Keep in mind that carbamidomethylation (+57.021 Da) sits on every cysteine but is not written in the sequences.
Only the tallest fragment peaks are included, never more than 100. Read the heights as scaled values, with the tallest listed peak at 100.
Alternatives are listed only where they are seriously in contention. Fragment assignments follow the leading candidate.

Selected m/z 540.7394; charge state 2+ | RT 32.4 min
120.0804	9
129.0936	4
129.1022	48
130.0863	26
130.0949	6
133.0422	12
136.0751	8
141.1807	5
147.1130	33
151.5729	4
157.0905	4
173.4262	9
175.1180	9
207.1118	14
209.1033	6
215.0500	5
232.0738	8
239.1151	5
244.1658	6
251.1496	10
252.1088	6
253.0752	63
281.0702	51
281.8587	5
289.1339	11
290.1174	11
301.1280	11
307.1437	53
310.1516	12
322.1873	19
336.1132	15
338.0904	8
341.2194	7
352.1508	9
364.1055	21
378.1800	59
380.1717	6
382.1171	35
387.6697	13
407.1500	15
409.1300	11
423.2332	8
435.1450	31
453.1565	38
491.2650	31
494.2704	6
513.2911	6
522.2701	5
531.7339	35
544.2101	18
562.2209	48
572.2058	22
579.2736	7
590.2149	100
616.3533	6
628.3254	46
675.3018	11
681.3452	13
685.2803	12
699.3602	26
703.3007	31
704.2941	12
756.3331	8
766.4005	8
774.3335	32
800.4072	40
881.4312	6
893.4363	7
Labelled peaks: 129.1022 y1-H2O; 130.0863 y1-NH3; 133.0422 Imm-C(cam); 147.1130 y1; 289.1339 y2-H2O; 290.1174 y2-NH3; 307.1437 y2; 378.1800 y3; 491.2650 y4; 531.7339 p-H2O 2+; 562.2209 a5; 572.2058 b5-H2O; 590.2149 b5; 675.3018 a6; 685.2803 b6-H2O; 703.3007 b6; 774.3335 b7
Possible peptides:
#1 [Acetyl]-MASEELACK [very strong]
Modified residues: acetylation on the N-terminus
Calculated mass: 1079.4627 Da
Error: +1.4 ppm
Matched intensity: 45%
Bonds covered: 4 of 8
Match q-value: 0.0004
From protein: EF-hand domain-containing protein D1 (EFHD1, Q9BUP0)
Location: 1-9
Organism: Homo sapiens
Residues the ladder does not order: M1-E5

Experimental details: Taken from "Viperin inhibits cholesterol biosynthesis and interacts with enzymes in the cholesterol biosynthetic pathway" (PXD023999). The sample comes from Homo sapiens. Proteins were subjected to digestion with trypsin. Instrument: Orbitrap Fusion, HCD.